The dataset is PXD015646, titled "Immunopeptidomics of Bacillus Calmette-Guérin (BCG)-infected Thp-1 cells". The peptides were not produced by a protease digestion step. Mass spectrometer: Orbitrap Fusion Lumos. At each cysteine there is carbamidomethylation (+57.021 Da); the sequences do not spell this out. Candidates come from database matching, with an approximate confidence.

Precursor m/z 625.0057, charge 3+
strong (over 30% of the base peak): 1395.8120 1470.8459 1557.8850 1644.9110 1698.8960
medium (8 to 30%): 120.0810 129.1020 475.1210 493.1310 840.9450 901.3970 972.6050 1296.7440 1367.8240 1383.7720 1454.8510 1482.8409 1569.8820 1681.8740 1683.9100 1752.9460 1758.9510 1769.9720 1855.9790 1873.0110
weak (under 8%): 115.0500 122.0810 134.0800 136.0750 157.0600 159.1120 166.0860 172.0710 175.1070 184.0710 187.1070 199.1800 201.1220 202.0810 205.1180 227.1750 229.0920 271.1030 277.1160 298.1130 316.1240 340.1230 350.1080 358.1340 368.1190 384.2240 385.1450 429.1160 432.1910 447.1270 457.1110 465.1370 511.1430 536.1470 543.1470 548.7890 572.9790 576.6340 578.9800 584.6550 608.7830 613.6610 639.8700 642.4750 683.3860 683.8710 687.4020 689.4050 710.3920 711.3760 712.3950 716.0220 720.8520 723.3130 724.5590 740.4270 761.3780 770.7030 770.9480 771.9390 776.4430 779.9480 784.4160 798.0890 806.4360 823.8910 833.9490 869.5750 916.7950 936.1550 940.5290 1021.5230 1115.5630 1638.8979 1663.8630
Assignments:
| m/z | ion |
|---|---|
| 115.0500 | b2 |
| 159.1120 | int SV-28 |
| 172.0710 | int GN |
| 175.1070 | y2 |
| 184.0710 | int NS-18 |
| 187.1070 | int SV |
| 199.1800 | int IL-28 |
| 202.0810 | int NS |
| 227.1750 | int IL |
| 229.0920 | b3 |
| 298.1130 | b4-18 |
| 316.1240 | b4 |
| 384.2240 | int PSAK |
| 385.1450 | b5-18 |
| 683.8710 | b14-17^2+ |
| 687.4020 | y13^2+ |
| 806.4360 | b16^2+ |
| 840.9450 | b17-18^2+ |
| 901.3970 | b10 |
| 972.6050 | y9 |
| 1470.8459 | y14 |
| 1557.8850 | y15 |
| 1644.9110 | y16 |
| 1681.8740 | b17-17 |
| 1698.8960 | b17 |
| 1758.9510 | y17 |
Candidate: GGNSSPSAKDIKKILDSVG
P(correct): 0.99
Modified residues: none
Elemental formula: C79H137N23O29
Precursor error: +0.0 ppm
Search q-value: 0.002
Protein: Large ribosomal subunit protein P2 (RPLP2, P05387)
Residues: 13-31
Residues the ladder does not order: S7-D10, I11-D16, V18-G19